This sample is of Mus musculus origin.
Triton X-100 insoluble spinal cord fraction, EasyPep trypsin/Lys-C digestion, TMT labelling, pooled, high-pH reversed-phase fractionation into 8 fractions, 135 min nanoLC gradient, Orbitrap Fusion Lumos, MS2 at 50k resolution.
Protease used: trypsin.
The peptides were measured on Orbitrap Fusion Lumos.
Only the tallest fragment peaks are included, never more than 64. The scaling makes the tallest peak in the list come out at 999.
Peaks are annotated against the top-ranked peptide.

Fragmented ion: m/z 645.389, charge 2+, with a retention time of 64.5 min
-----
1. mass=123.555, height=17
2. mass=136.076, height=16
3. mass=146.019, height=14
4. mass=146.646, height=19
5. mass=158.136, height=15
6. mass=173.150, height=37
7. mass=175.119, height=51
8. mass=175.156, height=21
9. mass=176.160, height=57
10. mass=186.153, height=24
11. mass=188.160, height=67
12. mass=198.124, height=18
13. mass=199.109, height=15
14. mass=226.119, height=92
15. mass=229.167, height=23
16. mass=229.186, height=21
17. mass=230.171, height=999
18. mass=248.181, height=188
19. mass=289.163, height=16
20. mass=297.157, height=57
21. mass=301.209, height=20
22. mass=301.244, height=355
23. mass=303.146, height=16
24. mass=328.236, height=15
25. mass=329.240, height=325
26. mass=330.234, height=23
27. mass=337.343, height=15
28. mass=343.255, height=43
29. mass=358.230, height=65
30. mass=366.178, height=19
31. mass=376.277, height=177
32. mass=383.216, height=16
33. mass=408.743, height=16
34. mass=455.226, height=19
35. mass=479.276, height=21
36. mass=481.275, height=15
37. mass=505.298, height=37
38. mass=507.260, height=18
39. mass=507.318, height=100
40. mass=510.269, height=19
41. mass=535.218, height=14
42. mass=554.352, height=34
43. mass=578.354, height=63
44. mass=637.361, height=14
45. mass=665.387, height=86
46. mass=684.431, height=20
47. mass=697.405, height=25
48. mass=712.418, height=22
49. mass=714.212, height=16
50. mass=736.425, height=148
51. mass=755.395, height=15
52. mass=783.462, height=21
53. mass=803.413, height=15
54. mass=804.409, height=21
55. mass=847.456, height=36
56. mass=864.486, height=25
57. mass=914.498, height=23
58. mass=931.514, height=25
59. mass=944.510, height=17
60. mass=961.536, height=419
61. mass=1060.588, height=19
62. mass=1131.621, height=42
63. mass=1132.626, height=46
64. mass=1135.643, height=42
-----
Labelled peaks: 230.171 cleaved tag, 961.536 y7, 301.244 a1, 329.240 b1, 376.277 y1, 736.425 y5, 507.318 y2, 226.119 internal PQ, 665.387 y4, 578.354 y3, 297.157 internal PQA, 847.456 y6-NH3, 554.352 b3, 864.486 y6, 914.498 b7, 712.418 b5, 783.462 b6, 684.431 a5, 455.226 internal PQASA, 198.124 internal PQ-CO, 944.510 y7-NH3, 481.275 y7(2+)
Best hit: (tmt)-VPQASAMK(tmt)
Confidence: 0.99
Could also be: none found
Elemental formula: C51[13C]8H102N12[15N]2O15S | Precursor neutral mass: 1288.763 Da